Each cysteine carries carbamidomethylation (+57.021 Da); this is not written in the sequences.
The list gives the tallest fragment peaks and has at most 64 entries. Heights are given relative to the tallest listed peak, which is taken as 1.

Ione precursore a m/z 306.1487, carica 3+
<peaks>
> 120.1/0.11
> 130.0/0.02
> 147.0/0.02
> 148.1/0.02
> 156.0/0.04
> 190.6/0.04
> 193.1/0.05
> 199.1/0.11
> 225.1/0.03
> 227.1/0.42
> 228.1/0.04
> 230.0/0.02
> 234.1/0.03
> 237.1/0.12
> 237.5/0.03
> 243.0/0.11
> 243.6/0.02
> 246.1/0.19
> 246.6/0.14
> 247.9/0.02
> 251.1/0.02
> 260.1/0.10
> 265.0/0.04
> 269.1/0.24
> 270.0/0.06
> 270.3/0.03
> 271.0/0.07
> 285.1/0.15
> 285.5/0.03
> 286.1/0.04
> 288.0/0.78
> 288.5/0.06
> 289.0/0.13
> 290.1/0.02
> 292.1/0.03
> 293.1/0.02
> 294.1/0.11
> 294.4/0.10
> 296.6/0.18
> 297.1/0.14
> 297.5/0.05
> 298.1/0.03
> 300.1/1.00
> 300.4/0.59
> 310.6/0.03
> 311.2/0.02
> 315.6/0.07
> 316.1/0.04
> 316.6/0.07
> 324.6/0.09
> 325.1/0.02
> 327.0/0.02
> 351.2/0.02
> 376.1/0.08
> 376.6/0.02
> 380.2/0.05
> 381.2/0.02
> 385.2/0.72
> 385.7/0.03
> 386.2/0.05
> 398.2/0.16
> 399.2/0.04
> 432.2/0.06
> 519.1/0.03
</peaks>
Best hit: FHFSEIH
Probability: 99%
PTMs: none; Molecular formula: C44H57N11O11; Theoretical neutral mass: 915.4239 Da; Protein: Gamma-crystallin B (Crygb, P04344); Residues: 117-123; Organism: Mus musculus; Precursor neutral mass: 915.424 Da; Peptide ends: one end was not made by the enzyme; Residues the ladder does not order: none
Peak assignments: 156.0: y(1)+, 269.1: y(2)+, 398.2: y(3)+, 243.0: y(4)++, 385.2: y(6)++, 285.1: b(2)+, 432.2: b(3)+, 519.1: b(4)+, 260.1: b(4)++, 324.6: b(5)++, 300.1: precursor-H2O+++, 120.1: immonium F, 399.2: y(3)+ 13C

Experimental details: The sample analysed here came from Mus musculus. Retinas homogenized in Tris with lithium dodecyl sulfate, reduced, alkylated, methanol-precipitated, trypsin digested, HLB cleanup; nanoLC (Aurora C18, 120 min gradient) with DIA on Orbitrap Eclipse, HCD. Conditions of this sample: material: retina. Proteolysis was carried out with trypsin. Recorded with CID fragmentation (instrument: Orbitrap Eclipse). MS2 resolution: low (0.5 m/z tolerance).